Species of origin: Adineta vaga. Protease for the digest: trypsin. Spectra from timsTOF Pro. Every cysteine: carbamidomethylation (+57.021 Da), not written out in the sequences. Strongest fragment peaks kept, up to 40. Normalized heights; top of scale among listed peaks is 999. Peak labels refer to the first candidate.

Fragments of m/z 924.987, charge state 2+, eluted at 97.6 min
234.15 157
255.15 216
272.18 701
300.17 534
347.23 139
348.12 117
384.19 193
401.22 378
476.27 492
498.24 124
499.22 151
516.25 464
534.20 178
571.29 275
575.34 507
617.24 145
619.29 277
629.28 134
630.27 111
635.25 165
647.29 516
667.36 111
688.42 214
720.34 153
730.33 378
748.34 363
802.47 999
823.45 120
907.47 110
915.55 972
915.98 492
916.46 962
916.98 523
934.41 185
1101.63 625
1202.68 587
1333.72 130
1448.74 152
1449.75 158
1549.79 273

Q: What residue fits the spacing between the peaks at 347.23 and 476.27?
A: Observed 129.04, residue mass 129.04, matched to glutamate (E).

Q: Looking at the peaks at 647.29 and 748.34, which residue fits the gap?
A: The spacing comes out at 101.05. That corresponds to threonine (T), residue mass 101.05.

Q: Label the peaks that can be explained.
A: 234.15 (y2), 347.23 (y3), 476.27 (y4), 575.34 (y5), 688.42 (y6), 802.47 (y7), 915.55 (y8), 1101.63 (y9), 1202.68 (y10), 1333.72 (y11), 667.36 (y11++), 1448.74 (y12), 1549.79 (y13), 300.17 (b2), 401.22 (b3), 516.25 (b4), 647.29 (b5), 748.34 (b6), 934.41 (b7), 498.24 (b4-H2O), 629.28 (b5-H2O), 730.33 (b6-H2O), 272.18 (a2), 619.29 (a5), 720.34 (a6), 915.98 (prec-H2O++), 916.46 (prec-NH3++), 348.12 (internal-TDM), 534.20 (internal-DMTW), 1449.75 (y12 iso1)

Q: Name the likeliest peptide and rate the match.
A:
1. WLTDMTWLNLVELSK: 0.99

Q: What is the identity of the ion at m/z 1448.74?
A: Identity of m/z 1448.74: y12 - the last 12 residues (DMTWLNLVELSK), charge 1+.

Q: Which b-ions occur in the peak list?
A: b2, b3, b4, b5, b6 and b7.

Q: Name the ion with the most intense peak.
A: m/z 802.47, ion y7, the last 7 residues (NLVELSK), charge 1+.

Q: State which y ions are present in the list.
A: y2, y3, y4, y5, y6, y7, y8, y9, y10, y11, y12 and y13.